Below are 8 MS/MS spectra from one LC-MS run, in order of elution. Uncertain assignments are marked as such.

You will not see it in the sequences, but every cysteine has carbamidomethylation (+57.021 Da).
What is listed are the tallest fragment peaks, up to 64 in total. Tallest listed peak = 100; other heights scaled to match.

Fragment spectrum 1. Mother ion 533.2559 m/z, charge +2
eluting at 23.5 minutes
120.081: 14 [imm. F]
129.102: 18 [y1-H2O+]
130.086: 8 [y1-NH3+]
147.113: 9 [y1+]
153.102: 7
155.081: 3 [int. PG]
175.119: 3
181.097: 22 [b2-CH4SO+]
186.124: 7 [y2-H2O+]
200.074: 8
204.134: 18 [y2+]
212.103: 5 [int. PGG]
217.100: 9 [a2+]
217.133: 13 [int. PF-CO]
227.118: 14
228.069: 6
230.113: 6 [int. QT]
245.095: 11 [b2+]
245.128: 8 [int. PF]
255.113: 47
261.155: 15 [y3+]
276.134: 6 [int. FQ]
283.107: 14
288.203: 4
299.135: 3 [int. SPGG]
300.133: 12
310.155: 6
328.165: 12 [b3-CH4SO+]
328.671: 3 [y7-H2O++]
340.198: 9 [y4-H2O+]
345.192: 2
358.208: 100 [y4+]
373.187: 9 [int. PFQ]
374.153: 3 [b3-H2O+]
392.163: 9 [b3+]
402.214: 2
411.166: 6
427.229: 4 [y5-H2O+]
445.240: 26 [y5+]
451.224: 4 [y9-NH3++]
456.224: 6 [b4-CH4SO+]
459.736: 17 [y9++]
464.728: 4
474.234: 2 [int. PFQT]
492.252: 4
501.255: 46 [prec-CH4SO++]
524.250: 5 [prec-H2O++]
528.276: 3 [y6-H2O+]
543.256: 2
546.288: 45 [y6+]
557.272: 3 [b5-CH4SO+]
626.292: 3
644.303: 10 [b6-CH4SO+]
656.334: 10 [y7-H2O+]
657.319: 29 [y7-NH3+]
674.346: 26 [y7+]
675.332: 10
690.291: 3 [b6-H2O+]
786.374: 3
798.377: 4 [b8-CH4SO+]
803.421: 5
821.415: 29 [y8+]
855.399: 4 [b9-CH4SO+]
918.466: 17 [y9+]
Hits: {"M(+15.99)PFQTSPGGK": "confident, 99%"}

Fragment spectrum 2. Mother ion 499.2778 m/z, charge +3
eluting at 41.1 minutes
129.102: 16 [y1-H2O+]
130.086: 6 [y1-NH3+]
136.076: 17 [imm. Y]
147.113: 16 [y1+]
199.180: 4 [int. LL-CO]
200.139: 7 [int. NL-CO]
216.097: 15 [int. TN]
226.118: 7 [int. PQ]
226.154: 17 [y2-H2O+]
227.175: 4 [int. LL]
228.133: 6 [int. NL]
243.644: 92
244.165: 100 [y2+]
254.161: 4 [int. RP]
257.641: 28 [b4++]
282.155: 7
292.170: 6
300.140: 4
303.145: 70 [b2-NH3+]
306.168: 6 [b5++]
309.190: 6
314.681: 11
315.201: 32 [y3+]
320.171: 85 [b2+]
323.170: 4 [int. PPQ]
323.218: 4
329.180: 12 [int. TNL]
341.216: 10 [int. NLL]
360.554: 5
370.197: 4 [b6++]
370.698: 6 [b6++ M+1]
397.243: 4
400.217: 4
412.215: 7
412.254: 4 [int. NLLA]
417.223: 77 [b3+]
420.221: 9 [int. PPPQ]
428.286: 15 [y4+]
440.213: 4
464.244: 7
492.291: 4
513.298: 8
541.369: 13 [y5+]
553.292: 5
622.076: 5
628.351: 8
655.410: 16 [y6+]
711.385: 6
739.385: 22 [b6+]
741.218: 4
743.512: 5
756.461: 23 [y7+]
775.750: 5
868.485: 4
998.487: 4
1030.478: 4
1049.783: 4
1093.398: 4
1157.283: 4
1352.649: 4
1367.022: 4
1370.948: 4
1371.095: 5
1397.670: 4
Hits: {"YRPPPQTNLLAPK isolated at M+1": "probable, 85%", "anything else": "unlikely, 15%"}

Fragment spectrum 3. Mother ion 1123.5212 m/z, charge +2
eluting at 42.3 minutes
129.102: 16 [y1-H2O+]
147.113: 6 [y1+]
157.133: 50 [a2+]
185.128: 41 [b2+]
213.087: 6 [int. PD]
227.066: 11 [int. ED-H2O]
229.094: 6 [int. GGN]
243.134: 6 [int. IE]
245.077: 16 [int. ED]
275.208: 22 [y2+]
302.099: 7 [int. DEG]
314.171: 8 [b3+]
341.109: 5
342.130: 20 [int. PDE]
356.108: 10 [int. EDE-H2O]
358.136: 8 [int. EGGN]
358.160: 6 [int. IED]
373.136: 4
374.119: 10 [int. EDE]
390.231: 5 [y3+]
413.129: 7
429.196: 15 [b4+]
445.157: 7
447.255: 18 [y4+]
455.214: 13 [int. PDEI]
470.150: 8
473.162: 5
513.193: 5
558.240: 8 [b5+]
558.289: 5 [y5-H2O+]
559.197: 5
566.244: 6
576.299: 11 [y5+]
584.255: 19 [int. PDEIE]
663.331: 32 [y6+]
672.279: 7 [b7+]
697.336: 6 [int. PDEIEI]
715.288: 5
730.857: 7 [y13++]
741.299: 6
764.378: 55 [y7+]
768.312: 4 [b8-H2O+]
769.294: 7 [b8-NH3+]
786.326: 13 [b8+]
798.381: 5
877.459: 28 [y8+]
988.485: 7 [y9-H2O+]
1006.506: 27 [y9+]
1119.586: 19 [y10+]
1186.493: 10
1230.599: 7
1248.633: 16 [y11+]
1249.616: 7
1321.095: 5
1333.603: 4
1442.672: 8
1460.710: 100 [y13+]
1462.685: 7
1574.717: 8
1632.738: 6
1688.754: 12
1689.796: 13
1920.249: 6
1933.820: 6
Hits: {"AIEDEGGNPDEIEITSEGN(+0.98)KK": "confident, 99%"}

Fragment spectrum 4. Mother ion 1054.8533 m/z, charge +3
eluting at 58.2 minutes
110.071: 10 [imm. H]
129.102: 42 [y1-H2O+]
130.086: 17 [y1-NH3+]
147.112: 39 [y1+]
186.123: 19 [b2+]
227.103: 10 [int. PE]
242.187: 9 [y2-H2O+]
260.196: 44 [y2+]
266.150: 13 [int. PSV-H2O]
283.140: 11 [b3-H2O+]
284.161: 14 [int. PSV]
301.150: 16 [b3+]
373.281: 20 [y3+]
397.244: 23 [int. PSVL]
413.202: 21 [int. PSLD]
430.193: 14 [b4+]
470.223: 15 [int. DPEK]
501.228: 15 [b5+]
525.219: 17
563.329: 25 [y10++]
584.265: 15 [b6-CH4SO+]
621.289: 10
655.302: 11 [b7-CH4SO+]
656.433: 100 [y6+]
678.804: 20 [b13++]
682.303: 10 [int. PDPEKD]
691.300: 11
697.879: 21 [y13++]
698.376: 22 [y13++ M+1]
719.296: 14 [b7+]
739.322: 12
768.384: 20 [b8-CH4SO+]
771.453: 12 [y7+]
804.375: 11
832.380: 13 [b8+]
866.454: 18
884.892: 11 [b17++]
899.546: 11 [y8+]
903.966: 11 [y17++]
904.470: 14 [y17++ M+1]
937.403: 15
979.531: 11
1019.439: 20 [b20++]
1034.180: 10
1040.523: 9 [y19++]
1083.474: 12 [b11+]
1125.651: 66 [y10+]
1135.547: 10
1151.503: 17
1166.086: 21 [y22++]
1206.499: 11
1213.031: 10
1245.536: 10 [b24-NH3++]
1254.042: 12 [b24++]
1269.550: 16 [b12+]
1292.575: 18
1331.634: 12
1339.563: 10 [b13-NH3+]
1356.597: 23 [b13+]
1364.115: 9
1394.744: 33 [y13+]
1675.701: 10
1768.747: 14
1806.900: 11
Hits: {"GKDEAM(+15.99)AIGGHWSPSLDGPDPEKDPSVLIK": "confident, 99%"}

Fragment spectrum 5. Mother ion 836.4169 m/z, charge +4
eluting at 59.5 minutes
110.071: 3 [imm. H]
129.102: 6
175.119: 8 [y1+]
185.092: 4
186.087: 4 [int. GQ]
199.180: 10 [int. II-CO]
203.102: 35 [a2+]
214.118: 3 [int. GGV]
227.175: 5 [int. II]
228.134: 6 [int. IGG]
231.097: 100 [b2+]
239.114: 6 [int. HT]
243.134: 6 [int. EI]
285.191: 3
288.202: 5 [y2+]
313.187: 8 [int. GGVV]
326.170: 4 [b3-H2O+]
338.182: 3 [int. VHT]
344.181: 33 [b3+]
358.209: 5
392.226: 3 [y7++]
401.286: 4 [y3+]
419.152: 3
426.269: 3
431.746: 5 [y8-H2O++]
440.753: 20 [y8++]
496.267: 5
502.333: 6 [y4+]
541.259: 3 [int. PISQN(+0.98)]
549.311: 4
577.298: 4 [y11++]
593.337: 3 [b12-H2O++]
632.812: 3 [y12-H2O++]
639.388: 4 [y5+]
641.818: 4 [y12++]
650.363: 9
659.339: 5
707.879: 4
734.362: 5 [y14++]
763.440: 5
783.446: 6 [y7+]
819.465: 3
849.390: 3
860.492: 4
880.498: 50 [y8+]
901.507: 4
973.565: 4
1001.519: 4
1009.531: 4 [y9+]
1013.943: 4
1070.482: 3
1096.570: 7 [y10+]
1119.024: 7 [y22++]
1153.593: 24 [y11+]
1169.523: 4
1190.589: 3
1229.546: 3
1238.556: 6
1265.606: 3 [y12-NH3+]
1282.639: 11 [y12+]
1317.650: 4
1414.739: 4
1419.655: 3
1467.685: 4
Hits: {"TEIIGGVVVHTPISQN(+0.98)GGDGQEGSEPGSHTILR": "likely, 80%", "TEIIGGVVVHTPISQ(+0.98)NGGDGQEGSEPGSHTILR": "unlikely, 15%", "TEIIGGVVVHTPISQNGGDGQ(+0.98)EGSEPGSHTILR": "unlikely, 5%"}

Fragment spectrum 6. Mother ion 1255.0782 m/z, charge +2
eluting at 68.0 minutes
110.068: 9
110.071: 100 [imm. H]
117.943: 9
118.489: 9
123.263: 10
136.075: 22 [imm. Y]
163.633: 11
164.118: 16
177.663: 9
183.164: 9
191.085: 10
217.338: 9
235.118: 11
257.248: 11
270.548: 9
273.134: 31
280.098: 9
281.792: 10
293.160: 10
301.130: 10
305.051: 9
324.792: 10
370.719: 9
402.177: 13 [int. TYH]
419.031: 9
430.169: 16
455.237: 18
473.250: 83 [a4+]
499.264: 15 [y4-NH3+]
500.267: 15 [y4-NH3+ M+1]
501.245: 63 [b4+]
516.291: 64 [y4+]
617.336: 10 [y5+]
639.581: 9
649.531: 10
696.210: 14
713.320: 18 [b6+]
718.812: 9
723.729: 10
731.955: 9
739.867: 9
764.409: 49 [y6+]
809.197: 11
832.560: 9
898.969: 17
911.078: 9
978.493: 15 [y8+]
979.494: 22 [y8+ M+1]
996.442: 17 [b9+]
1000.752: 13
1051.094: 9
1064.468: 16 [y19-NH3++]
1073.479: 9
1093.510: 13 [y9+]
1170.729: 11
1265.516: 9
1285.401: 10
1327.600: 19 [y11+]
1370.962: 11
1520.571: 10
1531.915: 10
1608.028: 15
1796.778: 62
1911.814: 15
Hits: {"VTYHPDGPEGQAYDVDFTPPFR isolated at M+1": "probable, 85%", "VTYHPDGPEGQ(+0.98)AYDVDFTPPFR": "unlikely, 5%"}

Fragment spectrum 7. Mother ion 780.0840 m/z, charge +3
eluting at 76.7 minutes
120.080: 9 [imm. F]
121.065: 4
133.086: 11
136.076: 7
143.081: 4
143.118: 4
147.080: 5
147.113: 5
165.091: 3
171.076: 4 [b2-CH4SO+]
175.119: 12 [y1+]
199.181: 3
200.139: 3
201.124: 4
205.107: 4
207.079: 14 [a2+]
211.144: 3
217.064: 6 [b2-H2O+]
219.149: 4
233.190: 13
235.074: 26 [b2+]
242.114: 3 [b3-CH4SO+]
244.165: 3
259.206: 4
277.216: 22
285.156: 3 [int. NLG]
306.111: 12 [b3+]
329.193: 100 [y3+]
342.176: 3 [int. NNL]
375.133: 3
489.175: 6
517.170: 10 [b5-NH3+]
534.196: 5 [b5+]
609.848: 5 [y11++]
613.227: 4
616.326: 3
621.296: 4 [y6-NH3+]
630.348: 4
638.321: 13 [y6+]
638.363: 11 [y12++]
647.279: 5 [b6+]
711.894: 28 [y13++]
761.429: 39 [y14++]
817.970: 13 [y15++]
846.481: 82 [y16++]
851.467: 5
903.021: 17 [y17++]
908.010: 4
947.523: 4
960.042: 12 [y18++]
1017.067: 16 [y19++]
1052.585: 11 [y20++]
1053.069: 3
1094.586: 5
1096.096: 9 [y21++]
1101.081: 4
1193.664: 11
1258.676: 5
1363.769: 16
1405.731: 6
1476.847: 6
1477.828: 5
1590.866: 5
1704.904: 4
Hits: {"M(+15.99)SANNLGIVFGPTLLRPPDGPR": "confident, 99%"}

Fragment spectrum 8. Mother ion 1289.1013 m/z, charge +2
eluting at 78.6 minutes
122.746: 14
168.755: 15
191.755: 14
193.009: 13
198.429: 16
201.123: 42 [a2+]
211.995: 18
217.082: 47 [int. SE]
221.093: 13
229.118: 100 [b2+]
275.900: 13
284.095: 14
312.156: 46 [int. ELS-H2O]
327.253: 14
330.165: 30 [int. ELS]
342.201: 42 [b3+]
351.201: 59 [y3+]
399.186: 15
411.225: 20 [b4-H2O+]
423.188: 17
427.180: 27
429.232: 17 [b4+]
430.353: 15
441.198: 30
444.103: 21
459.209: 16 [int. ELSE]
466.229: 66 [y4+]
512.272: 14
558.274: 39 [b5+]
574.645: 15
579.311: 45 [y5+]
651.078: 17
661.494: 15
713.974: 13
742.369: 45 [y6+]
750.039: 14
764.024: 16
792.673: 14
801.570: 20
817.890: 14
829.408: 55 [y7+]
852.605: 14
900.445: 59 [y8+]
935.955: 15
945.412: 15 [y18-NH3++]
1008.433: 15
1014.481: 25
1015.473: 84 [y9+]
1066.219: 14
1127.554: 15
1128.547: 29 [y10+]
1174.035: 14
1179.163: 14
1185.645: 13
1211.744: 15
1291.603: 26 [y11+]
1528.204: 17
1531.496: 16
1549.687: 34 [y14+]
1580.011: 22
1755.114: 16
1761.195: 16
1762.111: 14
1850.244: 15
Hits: {"VELSEINGDAGSNYIN(+0.98)ASYIDGFK": "probable, 95%"}

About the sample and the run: The sample was taken from Homo sapiens. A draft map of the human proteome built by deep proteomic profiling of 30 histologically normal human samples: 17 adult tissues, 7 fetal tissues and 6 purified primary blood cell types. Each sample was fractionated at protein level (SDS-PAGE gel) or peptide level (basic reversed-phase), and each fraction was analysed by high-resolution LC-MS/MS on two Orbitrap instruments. Conditions of this sample: clinical group: histologically normal; time: adult; material: B cells; extract: basic reversed-phase peptide fractionation; method: basic reversed-phase fractionation, LTQ Orbitrap Elite; fraction: 10. The enzyme used for digestion was trypsin. Fragmentation method: HCD.